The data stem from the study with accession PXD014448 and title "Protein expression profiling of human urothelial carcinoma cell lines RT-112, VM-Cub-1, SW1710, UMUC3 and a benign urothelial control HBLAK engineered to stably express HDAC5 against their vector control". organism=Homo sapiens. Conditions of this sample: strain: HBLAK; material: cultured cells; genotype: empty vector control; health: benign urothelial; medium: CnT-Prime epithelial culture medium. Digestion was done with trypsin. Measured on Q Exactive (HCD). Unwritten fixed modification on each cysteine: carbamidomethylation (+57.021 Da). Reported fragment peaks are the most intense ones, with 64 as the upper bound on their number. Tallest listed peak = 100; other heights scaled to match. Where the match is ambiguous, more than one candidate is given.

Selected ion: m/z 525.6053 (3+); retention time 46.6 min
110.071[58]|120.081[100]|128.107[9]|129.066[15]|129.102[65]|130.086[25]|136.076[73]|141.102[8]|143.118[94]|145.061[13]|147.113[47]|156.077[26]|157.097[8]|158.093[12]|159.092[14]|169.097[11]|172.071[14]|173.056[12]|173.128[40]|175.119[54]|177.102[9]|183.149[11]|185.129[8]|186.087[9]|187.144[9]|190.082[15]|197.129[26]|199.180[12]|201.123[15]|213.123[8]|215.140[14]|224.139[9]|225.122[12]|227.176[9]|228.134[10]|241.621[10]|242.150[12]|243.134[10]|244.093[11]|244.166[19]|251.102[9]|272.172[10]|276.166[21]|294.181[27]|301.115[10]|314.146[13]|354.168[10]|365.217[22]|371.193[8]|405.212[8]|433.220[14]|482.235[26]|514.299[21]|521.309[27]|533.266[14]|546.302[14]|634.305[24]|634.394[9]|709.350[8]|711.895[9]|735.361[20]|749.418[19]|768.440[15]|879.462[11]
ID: QLELENLTTQETR, probability 99%
Modified residues: none | Chemical formula: C65H111N19O26 | Calculated mass: 1573.7948 Da | Error: -0.4 ppm | Share of listed intensity explained: 14% | Backbone bonds with an ion: 7 of 12
What each peak is: 158.093 y1-NH3; 175.119 y1; 224.139 b2-H2O; 225.122 b2-NH3; 242.150 b2; 276.166 y2; 354.168 b3-NH3; 371.193 b3; 405.212 y3; 533.266 y4; 709.350 b6-H2O; 735.361 y6